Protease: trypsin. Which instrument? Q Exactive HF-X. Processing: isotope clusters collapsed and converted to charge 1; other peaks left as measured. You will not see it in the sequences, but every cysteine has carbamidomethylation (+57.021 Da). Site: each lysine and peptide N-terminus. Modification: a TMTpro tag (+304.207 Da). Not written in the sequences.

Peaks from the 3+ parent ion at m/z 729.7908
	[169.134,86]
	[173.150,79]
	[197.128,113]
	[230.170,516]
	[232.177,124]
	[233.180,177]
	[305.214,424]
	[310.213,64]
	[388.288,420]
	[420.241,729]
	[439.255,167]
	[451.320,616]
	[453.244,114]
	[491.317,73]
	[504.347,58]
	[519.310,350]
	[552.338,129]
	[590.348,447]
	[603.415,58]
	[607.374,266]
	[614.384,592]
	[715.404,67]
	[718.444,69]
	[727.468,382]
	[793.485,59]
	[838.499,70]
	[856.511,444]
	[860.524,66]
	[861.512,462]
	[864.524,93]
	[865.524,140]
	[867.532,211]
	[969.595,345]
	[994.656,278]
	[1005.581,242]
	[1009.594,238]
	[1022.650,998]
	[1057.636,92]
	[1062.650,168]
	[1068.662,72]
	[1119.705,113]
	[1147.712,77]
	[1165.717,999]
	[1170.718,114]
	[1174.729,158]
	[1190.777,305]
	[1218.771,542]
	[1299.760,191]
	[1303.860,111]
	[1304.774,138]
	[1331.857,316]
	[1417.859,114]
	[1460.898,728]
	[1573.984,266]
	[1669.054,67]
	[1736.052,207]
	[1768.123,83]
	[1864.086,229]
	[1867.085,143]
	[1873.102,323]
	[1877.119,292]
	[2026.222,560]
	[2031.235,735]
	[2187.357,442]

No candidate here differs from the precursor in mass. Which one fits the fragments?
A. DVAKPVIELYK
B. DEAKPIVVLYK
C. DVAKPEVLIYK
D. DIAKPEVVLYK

A, which is DVAKPVIELYK. Matched b and y ions stand at 18 for A, 7 for B, 14 for C and 7 for D.

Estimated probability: 99%
Fragment assignments:
169.134 int. PV-CO
197.128 int. PV
305.214 cleaved tag
310.213 int. PVI
420.241 b1
439.255 int. PVIE
451.320 y1
491.317 a2
504.347 int. AK
519.310 b2
552.338 int. PVIEL
590.348 b3
603.415 int. VAK
614.384 y2
715.404 int. PVIELY
727.468 y3
838.499 y4-H2O
856.511 y4
969.595 y5
994.656 a4
1022.650 b4
1068.662 y6
1119.705 b5
1147.712 y7-H2O
1165.717 y7
1190.777 a6
1218.771 b6
1303.860 a7
1331.857 b7
1460.898 b8
1573.984 b9
1669.054 y9
1768.123 y10
2187.357 p